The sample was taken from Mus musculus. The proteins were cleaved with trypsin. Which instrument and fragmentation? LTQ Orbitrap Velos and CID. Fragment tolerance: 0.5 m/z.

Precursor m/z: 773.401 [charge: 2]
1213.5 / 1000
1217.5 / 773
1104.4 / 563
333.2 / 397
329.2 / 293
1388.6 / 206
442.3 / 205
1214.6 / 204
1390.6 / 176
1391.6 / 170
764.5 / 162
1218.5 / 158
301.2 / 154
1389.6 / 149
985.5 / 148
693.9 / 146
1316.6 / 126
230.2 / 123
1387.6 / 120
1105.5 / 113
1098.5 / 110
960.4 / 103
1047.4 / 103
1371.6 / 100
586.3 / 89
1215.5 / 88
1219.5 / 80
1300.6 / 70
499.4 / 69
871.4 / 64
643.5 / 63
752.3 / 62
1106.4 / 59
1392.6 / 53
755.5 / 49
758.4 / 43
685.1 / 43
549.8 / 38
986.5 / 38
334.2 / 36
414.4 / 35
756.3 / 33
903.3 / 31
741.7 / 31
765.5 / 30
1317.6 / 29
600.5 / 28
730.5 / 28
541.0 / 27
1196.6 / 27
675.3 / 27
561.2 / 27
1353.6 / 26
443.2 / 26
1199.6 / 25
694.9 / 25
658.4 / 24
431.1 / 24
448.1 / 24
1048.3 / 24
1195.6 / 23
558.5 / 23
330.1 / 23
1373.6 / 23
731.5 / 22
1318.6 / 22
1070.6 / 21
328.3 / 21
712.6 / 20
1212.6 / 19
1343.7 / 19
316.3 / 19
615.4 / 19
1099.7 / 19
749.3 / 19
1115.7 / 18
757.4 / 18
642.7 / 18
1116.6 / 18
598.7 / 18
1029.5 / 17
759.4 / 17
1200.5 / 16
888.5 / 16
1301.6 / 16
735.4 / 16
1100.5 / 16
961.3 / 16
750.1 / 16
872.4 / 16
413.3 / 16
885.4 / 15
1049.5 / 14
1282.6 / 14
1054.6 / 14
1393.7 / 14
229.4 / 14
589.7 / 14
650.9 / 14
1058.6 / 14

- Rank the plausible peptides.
  1) [TMT6plex]-VIGSGC[Nethylmaleimide]NLDSAR | 99%

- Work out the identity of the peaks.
  333.2,y3
448.1,y4
561.2,y5
675.3,y6
903.3,y7
960.4,y8
1047.4,y9
1104.4,y10
1217.5,y11
329.2,b1
442.3,b2
499.4,b3
586.3,b4
643.5,b5
871.4,b6
985.5,b7
1098.5,b8
1213.5,b9
1300.6,b10
1371.6,b11
431.1,y4-NH3
658.4,y6-NH3
1199.6,y11-H2O
1195.6,b9-H2O
1196.6,b9-NH3
1353.6,b11-H2O
301.2,a1
414.4,a2
1070.6,a8
764.5,p-H2O++
443.2,b2 isotope
872.4,b6 isotope
961.3,y8 isotope
986.5,b7 isotope
1048.3,y9 isotope
1099.7,b8 isotope
1105.5,y10 isotope
1214.6,b9 isotope
1218.5,y11 isotope
1301.6,b10 isotope

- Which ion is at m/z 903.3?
  m/z: 903.3 | Ion: y7 | Description: the last 7 residues (CNLDSAR), charge 1+

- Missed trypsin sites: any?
  Count: 0.

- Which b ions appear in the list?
  b1, b2, b3, b4, b5, b6, b7, b8, b9, b10 and b11.

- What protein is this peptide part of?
  L-lactate dehydrogenase C chain (Ldhc, P00342), residues 158 to 169; number of other genes with the same peptide: 2.